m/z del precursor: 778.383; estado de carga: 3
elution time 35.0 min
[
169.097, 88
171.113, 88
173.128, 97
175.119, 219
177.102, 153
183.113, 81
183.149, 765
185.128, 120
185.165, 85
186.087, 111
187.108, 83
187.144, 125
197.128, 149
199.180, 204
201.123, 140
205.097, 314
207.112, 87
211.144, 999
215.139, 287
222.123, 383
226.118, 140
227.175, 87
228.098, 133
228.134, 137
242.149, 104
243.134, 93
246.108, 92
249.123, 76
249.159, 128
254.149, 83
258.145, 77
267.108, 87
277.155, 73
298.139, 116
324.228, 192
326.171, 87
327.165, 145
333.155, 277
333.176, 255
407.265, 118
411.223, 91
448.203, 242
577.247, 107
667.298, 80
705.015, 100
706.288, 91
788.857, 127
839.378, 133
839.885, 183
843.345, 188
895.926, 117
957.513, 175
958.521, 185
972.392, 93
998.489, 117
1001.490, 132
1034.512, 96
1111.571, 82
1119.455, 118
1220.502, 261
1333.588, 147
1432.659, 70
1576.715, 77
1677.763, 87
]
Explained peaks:
y3 333.176
y4 448.203
y5 577.247
y6 706.288
y7 843.345
y8 972.392
y9 1119.455
y10 1220.502
y11 1333.588
y11++ 667.298
y12 1432.659
y14 1576.715
y14++ 788.857
y15 1677.763
y15++ 839.378
y16++ 895.926
b2 205.097
b3 333.155
y2-H2O 258.145
a2 177.102
int. TGS-H2O 228.098
int. TGS 246.108
int. PLI 324.228
y15++ isotope 839.885
Match: FGQPLITGSVLTFEHEEN[+0.9840]GEK
Confidence in the match: very high, 99%
Calculated monoisotopic mass: 2332.1223 Da | Bonds covered: 15 of 20 | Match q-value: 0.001 | Observed mass: 2332.127 Da | Order not fixed by the main ion series: F1-G2, P4-L5, G8-S9, G19-K21

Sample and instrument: Digest: trypsin. For these measurements the instrument was Q Exactive and fragmentation was done by HCD.